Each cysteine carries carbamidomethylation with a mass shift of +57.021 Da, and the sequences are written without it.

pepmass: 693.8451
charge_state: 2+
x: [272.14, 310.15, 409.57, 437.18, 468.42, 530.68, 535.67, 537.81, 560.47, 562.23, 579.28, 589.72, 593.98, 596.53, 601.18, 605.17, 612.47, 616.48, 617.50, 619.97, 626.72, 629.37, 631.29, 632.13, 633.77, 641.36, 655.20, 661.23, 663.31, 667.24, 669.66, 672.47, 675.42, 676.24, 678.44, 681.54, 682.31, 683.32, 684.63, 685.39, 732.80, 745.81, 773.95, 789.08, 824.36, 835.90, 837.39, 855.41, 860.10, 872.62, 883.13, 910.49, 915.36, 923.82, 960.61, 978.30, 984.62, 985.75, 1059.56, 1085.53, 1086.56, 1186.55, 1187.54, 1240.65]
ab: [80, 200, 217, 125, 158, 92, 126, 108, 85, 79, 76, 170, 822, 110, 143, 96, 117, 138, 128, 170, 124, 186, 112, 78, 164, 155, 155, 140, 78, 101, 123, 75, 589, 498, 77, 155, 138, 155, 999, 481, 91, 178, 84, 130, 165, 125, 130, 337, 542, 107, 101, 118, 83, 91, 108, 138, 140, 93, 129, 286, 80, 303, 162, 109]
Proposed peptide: TVTTEGM[Oxidation]ELVYK (confidence 99%)
Mods: oxidation on M7; Chemical formula: C60H99N13O22S; Bond coverage: 6 of 11; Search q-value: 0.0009; Protein's organism: Ceratopteris richardii; Neutral mass: 1385.676 Da; Order not fixed by the main ion series: T1-V2, G6-V10
Labelled peaks:
- 310.15: y2
- 593.98: y10++
- 684.63: precursor-H2O++
- 837.39: y7-H2O or a8
- 855.41: y7
- 984.62: y8
- 985.75: y8 iso1
- 1059.56: b10-H2O
- 1085.53: y9
- 1086.56: y9 iso1
- 1186.55: y10
- 1187.54: y10 iso1
- 1240.65: b11

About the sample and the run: The sample was obtained from Ceratopteris richardii. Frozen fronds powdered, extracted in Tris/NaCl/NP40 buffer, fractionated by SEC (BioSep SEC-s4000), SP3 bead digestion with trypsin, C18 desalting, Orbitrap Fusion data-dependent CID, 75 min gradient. Experimental condition: run type: fraction series; material: frond extract; extract: native extract, size exclusion chromatography. The enzyme used for digestion was trypsin. The measurements were made on Orbitrap Fusion. Fragments were measured at unit resolution, so match them within 0.5 m/z.